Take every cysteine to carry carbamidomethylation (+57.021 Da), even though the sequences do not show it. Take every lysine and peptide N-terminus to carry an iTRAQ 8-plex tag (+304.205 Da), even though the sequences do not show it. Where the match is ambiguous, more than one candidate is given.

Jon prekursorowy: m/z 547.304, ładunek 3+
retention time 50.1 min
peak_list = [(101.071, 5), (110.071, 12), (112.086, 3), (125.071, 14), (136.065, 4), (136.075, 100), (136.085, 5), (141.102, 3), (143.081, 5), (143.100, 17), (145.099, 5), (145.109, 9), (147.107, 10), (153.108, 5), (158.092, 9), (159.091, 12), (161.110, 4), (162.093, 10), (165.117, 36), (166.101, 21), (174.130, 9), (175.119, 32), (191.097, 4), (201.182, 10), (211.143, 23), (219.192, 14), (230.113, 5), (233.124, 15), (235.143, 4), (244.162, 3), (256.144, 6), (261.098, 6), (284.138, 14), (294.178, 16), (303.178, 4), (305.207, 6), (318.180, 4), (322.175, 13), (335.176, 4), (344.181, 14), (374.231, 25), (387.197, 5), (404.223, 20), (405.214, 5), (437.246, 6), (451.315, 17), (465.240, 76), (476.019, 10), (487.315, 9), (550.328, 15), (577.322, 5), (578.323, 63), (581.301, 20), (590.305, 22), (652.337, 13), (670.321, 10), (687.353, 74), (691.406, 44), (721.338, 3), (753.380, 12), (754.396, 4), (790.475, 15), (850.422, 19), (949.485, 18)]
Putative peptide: CLIVYPWTQR
Assignment confidence: near certain, 99%
Also possible: none in contention
PTMs: only the fixed ones
Elemental formula: C69[13C]7H118N19[15N]O18S
Calculated monoisotopic mass: 1638.8859 Da
Intensity explained: 59%
Bond coverage: 9 of 9
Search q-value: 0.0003
Protein match: Beta globin (Q8JH87)
Location: 31-40
Protein's organism: Ctenopharyngodon idella
Measured neutral mass: 1638.890 Da
Order taken from the database: none
Explained peaks:
y1 +R 175.12
y2 +Q 303.18
y3 +T 404.22
y4 +W 590.31
y5 +P 687.35
y5++ 344.18
y6 +Y 850.42
y7 +V 949.49
b1 +C 465.24
b2 +L 578.32
b3 +I 691.41
b4 +V 790.48
y1-NH3 158.09
y3-NH3 387.20
y5-NH3 670.32
y5-H2O++ 335.18
a1 437.25
a2 550.33
int TQ 230.11
int PW-CO 256.14
int PW 284.14
immonium Q 101.07
immonium R-NH3 112.09
immonium Y 136.08
immonium W 159.09

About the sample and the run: Digestion enzyme: trypsin. The instrument in this experiment was Q Exactive.